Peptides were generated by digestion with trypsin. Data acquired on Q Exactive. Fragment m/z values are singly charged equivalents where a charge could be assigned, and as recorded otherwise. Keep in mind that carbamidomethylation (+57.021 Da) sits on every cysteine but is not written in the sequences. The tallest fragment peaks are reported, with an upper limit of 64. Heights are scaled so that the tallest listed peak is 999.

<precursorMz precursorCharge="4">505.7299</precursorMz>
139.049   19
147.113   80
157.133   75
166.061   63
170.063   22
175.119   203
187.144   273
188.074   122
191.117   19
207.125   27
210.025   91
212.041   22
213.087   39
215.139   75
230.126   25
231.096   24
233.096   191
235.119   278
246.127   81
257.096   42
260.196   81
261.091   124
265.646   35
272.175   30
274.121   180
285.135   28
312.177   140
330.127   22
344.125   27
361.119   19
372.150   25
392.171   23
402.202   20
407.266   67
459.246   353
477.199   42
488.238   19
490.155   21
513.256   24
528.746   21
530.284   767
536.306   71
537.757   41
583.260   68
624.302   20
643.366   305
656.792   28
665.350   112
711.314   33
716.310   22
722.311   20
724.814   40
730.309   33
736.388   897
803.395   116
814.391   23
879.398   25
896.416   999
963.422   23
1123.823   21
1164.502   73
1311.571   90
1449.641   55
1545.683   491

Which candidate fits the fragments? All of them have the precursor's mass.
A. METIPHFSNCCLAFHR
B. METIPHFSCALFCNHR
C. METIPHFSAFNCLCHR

Candidate A, METIPHFSNCCLAFHR.

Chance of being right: 0.99
Identified fragments:
| m/z | ion |
|---|---|
| 175.12 | y1 |
| 312.18 | y2 |
| 459.25 | y3 |
| 230.13 | y3++ |
| 530.28 | y4 |
| 265.65 | y4++ |
| 643.37 | y5 |
| 803.40 | y6 |
| 402.20 | y6++ |
| 963.42 | y7 |
| 1164.50 | y9 |
| 1311.57 | y10 |
| 724.81 | y11++ |
| 1545.68 | y12 |
| 261.09 | b2 |
| 513.26 | y4-NH3 |
| 716.31 | y11-NH3++ |
| 344.13 | b3-H2O |
| 233.10 | a2 |
| 187.14 | internal-TI-CO |
| 207.13 | internal-PH-CO |
| 213.09 | internal-ET-H2O |
| 215.14 | internal-TI |
| 231.10 | internal-ET |
| 235.12 | internal-PH |
| 246.13 | internal-CL-CO |
| 274.12 | internal-CL |
| 285.14 | internal-HF |
| 583.26 | internal-PHFSN |